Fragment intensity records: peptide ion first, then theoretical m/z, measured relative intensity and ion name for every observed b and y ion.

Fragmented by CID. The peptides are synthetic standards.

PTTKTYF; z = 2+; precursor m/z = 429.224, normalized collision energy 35
```
166.0863[43] y1
199.1077[24] b2
265.1526[7] b5^2
279.6497[1] y4^2
300.1554[3] b3
329.1496[16] y2
330.1736[4] y5^2
346.6843[38] b6^2
380.6974[2] y6^2
529.2980[8] b5
558.2922[6] y4
659.3399[100] y5
692.3614[58] b6
760.3876[53] y6
```

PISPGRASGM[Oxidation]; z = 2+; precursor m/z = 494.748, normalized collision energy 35
```
166.0532[2] y1
211.1441[26] b2
223.0747[1] y2
298.1761[32] b3
346.1632[5] y7^2
381.1439[9] y4
389.6793[17] y8^2
446.2213[1] y9^2
452.2504[1] b5
594.2664[4] y6
608.3515[1] b6
691.3192[56] y7
766.4206[1] b8
778.3512[100] y8
823.4421[2] b9
891.4353[3] y9
```

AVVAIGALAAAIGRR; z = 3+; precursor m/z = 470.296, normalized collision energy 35
```
171.1128[4] b2
270.1812[3] b3
341.2183[2] b4
414.2641[10] y8^2
449.7827[1] y9^2
454.3024[2] b5
478.2934[15] y10^2
534.8354[16] y11^2
570.3540[33] y12^2
619.8882[100] y13^2
```

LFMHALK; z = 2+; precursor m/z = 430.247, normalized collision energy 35
```
147.1128[3] y1
260.1969[4] y2
261.1598[25] b2
300.6518[3] b5^2
331.2340[6] y3
357.1938[5] b6^2
373.7045[13] y6^2
392.2002[1] b3
468.2929[13] y4
529.2592[3] b4
599.3334[100] y5
600.2963[24] b5
713.3803[16] b6
746.4018[17] y6
```